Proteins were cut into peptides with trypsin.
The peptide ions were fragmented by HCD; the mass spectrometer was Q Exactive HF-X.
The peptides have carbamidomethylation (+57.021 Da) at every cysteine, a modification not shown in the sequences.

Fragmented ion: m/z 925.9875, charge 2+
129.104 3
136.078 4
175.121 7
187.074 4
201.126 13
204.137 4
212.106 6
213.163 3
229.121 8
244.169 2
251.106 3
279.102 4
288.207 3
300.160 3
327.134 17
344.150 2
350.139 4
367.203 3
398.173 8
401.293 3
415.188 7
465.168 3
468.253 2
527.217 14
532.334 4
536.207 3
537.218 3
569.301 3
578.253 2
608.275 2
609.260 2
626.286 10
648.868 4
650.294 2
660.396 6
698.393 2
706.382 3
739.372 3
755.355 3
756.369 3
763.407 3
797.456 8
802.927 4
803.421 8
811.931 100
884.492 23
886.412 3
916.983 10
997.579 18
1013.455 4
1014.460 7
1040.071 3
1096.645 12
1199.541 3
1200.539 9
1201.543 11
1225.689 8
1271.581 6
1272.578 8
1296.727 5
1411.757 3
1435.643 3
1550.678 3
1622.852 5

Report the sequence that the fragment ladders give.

The neutral mass is 1849.960 Da for the 2+ precursor at m/z 925.9875.

y ladder from the C-terminus, baseline water + proton = 19.018:
y1 175.121: +156.103 = R
y2 288.207: +113.086 = L/I
y3 401.293: +113.086 = L/I
y4 532.334: +131.041 = M
y5 660.396: +128.062 = Q
y6 797.456: +137.060 = H
y7 884.492: +87.036 = S
y8 997.579: +113.087 = L/I
y9 1096.645: +99.066 = V
y10 1225.689: +129.044 = E
y11 1296.727: +71.038 = A
y12 1411.757: +115.030 = D
y14 1622.852: +211.095 = perhaps N + P (order unknown)
Spacing between the final y ion and MH+: 228.12 = perhaps D + L/I, or E + V (order unknown)

b ions, from the N-terminus, starting at a proton (1.007):
b2 229.121: +228.114 = perhaps D + L/I, or E + V (order unknown)
b(n) 626.286: +397.165 = a stretch of undetermined residues

From these steps alone: <228.114><211.095>DAEVLSHQMLLR. Leu and Ile weigh the same, so both are written L.

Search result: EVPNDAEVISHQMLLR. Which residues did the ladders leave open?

228.114: EV, 228.111 by calculation
211.095: PN, 211.096 by calculation
Calculated mass 1849.936 Da; observed 1849.960 Da.

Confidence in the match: 99%
Fragment assignments:
* 175.121 = y1
* 288.207 = y2
* 401.293 = y3
* 532.334 = y4
* 660.396 = y5
* 797.456 = y6
* 884.492 = y7
* 997.579 = y8
* 1096.645 = y9
* 1225.689 = y10
* 1296.727 = y11
* 648.868 = y11++
* 1411.757 = y12
* 706.382 = y12++
* 763.407 = y13++
* 1622.852 = y14
* 811.931 = y14++
* 229.121 = b2
* 626.286 = b6
* 802.927 = y14-H2O++
* 803.421 = y14-NH3++
* 608.275 = b6-H2O
* 609.260 = b6-NH3
* 201.126 = a2
* 916.983 = parent-H2O++
* 212.106 = internal PN
* 213.163 = internal VI
* 327.134 = internal PND
* 398.173 = internal PNDA
* 527.217 = internal PNDAE
Likely co-fragmented peptide: ADIDYAWEEADTTYGK [z=2] - b2 187.074, y2 204.137, b3 300.160, y3 367.203, b4 415.188, y4 468.253, y5 569.301, b5 578.253, y9 1013.455, y10 1199.541